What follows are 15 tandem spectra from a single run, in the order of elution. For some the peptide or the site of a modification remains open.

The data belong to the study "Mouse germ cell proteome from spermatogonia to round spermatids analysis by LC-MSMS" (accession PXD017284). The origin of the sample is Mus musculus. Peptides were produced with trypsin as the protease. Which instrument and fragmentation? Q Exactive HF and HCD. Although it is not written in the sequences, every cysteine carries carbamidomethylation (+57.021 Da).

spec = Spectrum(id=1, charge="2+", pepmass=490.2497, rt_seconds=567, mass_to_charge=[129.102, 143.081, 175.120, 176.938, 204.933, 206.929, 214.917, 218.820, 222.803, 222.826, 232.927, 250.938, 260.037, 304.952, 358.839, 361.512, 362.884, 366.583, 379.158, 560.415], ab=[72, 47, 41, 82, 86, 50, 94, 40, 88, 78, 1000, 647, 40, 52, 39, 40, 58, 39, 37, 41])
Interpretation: unassigned

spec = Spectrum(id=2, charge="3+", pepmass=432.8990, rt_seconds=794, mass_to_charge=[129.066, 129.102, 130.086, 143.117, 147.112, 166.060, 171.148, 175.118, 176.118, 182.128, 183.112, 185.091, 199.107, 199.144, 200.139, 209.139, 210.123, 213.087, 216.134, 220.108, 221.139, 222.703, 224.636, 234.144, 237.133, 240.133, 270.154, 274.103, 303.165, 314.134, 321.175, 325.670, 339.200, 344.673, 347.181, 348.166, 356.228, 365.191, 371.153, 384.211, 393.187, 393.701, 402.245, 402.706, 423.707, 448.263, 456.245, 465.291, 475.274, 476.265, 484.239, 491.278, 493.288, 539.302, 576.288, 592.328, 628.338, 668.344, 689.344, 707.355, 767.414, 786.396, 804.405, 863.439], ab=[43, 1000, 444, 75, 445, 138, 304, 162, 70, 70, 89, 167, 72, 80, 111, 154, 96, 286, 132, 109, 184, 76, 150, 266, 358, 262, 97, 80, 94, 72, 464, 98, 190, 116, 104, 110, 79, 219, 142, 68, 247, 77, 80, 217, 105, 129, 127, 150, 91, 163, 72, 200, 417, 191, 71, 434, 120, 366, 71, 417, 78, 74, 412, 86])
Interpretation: unassigned

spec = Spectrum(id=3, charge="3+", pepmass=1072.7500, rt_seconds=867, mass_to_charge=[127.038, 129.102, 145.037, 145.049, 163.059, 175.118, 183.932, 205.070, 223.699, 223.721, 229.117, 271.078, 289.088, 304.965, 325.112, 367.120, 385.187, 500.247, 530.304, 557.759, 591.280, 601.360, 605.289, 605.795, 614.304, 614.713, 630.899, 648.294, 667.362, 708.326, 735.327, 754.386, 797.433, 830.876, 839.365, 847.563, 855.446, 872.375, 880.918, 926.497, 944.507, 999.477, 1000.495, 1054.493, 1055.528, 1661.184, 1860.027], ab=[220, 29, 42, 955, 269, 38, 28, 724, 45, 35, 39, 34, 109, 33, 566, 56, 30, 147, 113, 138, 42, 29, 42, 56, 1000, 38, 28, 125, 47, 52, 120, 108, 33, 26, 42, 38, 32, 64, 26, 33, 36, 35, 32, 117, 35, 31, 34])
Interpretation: none found

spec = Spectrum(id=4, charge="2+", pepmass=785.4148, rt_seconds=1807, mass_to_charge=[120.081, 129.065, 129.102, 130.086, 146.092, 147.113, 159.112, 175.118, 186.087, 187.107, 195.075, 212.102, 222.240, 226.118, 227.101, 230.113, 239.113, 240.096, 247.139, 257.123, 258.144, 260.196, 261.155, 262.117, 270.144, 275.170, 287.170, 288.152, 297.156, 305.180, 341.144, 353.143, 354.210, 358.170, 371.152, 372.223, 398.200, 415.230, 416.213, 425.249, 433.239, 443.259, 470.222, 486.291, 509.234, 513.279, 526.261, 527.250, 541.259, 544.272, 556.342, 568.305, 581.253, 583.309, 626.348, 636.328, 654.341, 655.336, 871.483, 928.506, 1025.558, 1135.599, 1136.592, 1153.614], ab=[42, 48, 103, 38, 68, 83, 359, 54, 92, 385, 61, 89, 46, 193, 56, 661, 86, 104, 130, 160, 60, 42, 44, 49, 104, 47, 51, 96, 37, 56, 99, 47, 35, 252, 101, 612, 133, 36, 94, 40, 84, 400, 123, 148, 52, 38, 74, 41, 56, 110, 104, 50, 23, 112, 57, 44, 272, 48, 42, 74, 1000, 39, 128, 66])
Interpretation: no confident match

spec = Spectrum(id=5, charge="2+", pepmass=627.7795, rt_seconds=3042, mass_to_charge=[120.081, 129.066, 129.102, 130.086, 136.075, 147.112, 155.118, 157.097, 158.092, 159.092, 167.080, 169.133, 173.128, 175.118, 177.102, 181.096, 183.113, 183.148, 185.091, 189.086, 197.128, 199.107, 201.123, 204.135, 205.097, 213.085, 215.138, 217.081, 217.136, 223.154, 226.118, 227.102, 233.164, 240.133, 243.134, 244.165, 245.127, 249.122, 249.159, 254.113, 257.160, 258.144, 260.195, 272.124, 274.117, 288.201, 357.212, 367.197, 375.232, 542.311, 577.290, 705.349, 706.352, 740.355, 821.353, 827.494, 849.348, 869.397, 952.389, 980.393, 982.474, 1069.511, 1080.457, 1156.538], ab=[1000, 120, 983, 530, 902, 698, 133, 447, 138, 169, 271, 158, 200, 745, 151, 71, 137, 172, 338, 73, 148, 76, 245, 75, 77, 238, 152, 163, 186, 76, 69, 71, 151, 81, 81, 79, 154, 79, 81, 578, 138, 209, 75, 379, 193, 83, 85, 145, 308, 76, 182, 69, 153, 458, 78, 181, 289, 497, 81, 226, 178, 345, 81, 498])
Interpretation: DWFRDEMQK, good
Modifications: none
Formula: C55H79N15O17S
Matched intensity: 30%
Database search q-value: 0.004
Residues the ladder does not order: D1-E6
Peak annotations: 147.112: y1 | 849.348: b6 | 980.393: b7 | 129.102: y1-H2O | 130.086: y1-NH3 | 257.160: y2-H2O | 258.144: y2-NH3 | 274.117: a2 | 821.353: a6 | 120.081: F immonium | 159.092: W immonium

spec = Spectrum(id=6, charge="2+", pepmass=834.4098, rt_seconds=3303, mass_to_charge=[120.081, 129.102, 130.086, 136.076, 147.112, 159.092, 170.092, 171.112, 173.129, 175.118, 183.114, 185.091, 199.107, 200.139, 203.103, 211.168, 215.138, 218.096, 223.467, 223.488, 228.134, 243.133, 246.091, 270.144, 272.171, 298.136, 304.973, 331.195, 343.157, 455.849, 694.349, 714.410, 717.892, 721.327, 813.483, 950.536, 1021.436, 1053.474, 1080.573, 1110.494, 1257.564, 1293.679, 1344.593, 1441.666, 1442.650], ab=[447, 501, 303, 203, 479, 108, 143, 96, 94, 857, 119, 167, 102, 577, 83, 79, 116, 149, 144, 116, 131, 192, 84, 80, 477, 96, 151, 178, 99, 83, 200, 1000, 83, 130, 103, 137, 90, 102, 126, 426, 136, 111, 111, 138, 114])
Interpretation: no peptide assigned

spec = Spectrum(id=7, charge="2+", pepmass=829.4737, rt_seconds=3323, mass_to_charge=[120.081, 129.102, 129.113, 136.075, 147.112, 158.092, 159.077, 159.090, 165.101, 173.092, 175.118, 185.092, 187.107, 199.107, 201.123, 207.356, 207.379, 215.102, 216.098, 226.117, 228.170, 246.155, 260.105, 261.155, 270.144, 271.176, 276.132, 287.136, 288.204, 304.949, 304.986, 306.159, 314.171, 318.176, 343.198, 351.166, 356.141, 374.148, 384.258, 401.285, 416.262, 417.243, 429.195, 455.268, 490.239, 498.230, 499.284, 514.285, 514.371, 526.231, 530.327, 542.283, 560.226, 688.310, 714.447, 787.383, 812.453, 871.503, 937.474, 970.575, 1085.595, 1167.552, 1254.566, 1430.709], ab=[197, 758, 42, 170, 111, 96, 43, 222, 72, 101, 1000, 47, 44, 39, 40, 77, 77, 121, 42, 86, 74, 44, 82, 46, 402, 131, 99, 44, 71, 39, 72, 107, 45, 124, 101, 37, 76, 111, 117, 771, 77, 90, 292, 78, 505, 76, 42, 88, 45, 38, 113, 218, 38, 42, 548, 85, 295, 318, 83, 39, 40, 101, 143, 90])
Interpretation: unassigned

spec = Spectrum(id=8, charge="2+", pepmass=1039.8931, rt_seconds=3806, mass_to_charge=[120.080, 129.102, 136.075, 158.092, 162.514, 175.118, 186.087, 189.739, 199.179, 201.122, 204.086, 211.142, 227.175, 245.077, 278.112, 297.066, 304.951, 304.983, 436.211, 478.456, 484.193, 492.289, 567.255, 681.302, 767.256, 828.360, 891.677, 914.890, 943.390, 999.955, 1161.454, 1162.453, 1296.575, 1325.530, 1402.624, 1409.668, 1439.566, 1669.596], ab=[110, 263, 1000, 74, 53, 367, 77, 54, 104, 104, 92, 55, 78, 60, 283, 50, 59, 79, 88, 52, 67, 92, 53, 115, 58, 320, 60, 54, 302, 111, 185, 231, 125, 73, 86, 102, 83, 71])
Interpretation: no peptide assigned

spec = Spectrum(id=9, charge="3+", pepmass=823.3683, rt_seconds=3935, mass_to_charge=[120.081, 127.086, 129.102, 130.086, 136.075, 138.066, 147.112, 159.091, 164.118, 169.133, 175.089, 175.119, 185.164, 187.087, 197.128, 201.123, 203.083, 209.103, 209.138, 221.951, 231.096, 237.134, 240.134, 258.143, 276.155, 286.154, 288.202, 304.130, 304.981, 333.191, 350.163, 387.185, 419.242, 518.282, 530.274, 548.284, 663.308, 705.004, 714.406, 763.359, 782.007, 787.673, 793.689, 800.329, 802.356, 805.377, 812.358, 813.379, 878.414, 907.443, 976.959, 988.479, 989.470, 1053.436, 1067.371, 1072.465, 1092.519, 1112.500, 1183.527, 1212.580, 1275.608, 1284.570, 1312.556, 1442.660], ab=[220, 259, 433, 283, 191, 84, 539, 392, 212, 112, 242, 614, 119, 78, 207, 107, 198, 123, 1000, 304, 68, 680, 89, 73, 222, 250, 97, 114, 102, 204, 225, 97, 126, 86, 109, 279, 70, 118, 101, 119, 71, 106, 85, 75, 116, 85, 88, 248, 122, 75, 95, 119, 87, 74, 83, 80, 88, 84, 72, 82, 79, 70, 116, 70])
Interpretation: unidentified

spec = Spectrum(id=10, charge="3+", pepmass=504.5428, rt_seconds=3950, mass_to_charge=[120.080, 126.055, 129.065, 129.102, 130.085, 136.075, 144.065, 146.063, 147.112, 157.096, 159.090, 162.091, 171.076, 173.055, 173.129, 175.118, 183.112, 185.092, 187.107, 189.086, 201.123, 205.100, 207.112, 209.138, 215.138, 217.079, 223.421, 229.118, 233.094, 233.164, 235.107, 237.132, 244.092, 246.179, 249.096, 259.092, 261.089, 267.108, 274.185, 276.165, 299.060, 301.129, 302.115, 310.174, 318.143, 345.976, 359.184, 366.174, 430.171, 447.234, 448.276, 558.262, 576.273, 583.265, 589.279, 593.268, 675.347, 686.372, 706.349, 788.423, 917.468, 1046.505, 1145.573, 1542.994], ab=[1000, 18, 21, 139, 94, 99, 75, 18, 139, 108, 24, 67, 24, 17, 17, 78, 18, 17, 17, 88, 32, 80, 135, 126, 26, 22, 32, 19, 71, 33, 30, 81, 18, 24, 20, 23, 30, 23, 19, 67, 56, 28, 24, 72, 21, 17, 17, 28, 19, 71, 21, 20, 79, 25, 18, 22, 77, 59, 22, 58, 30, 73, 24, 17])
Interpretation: no reliable match

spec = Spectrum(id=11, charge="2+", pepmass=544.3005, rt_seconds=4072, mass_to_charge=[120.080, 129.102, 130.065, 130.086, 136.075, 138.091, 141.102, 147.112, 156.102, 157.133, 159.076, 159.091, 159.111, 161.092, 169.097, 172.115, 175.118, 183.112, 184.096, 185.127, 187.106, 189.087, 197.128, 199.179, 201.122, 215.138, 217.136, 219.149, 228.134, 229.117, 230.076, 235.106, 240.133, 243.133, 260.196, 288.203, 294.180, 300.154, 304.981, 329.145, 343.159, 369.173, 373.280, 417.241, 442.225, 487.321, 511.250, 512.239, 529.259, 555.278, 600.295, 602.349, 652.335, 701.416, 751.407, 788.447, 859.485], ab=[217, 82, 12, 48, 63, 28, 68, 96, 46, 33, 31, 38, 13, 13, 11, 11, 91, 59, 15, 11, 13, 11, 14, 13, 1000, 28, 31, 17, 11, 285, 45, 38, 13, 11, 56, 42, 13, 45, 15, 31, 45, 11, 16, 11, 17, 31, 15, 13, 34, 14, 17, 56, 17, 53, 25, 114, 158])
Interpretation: VEEEIVTLR, speculative
Peak annotations: 175.118: y1 | 288.203: y2 | 859.485: y7 | 229.117: b2 | 201.122: a2 | 197.128: internal TL-H2O | 215.138: internal TL | 243.133: internal EI

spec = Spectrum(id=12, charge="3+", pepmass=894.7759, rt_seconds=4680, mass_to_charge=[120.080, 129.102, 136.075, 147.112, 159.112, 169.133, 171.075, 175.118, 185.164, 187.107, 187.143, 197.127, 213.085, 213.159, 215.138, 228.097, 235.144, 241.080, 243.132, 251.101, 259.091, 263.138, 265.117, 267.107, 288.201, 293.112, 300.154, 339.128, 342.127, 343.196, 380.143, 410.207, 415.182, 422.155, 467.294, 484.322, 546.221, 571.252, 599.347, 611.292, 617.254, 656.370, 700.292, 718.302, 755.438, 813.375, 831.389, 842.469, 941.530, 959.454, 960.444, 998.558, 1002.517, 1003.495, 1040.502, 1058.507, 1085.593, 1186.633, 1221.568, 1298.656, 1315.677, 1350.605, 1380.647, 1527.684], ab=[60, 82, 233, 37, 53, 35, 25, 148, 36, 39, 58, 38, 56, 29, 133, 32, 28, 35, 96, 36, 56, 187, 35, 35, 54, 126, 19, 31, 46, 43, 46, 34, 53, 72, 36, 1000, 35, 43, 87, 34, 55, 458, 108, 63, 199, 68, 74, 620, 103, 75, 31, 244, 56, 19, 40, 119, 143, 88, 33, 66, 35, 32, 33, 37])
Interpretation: none found

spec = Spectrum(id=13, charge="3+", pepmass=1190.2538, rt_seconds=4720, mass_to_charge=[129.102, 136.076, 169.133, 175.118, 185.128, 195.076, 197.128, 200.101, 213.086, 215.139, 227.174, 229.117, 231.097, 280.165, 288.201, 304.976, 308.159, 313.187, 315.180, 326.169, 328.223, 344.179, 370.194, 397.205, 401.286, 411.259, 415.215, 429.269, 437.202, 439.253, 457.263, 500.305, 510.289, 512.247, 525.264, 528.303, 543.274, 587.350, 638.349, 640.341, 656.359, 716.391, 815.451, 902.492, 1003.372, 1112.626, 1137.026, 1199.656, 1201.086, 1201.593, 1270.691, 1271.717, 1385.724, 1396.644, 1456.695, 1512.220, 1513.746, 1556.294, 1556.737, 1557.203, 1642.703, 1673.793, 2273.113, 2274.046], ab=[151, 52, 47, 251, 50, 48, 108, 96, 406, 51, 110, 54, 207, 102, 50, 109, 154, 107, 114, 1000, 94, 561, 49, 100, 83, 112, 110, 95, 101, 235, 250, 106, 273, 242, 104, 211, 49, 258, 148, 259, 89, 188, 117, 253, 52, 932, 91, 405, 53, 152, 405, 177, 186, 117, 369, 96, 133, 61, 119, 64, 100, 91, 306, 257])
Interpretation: unidentified

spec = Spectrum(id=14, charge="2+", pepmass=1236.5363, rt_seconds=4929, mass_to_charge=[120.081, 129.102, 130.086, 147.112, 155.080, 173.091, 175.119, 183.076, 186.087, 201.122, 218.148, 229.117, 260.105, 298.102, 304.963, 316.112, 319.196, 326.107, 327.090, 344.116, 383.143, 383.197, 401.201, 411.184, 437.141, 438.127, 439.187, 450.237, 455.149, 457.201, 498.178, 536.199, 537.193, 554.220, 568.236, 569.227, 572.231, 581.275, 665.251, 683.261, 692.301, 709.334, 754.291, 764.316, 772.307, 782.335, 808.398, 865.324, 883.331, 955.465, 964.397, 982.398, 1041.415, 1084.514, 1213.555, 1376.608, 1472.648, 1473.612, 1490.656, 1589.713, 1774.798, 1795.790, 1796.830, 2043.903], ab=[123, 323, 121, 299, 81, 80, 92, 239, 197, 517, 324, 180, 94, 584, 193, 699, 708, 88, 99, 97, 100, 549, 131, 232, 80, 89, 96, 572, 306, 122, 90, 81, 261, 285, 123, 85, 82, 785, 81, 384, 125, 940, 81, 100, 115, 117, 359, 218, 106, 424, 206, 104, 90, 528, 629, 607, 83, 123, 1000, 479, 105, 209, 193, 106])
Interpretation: no reliable match

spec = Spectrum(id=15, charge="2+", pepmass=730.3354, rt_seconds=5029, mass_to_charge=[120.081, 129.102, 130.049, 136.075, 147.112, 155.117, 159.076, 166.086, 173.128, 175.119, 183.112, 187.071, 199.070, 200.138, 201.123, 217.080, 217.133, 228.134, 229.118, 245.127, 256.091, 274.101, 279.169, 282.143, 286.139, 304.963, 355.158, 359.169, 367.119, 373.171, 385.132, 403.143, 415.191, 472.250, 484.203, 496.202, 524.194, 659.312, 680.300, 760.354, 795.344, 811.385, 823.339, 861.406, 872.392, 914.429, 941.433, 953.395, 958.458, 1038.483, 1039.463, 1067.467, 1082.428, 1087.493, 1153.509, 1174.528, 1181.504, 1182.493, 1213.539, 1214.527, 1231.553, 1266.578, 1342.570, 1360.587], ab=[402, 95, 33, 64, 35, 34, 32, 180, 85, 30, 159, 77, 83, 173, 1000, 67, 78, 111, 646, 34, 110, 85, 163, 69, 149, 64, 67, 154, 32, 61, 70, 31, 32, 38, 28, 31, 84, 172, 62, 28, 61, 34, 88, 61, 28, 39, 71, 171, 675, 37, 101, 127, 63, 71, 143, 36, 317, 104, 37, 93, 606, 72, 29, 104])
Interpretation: no reliable match